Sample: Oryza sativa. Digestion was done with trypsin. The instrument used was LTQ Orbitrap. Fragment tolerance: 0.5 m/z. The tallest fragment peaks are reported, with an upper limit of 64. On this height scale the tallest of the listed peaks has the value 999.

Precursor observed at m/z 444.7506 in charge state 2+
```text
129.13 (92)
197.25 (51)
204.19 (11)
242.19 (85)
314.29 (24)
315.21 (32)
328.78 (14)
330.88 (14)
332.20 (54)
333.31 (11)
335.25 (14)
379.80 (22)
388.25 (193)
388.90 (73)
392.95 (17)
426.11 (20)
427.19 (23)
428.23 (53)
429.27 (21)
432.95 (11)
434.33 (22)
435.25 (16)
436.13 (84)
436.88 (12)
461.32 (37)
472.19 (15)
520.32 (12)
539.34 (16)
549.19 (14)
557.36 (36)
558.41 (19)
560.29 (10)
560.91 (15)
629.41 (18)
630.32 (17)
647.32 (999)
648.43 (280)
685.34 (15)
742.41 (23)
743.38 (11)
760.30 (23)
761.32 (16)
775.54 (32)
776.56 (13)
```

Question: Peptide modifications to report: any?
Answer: No modifications to list.

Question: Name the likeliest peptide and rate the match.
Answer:
- IKWEQGK - 99%

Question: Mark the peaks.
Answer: {"129.13": "y1-H2O+", "242.19": "b2+", "314.29": "y3-H2O+", "332.20": "y3+", "388.25": "y6++", "428.23": "b3+", "461.32": "y4+", "557.36": "b4+", "647.32": "y5+", "648.43": "y5+ isotope", "742.41": "b6+", "743.38": "b6+ isotope", "775.54": "y6+", "776.56": "y6+ isotope"}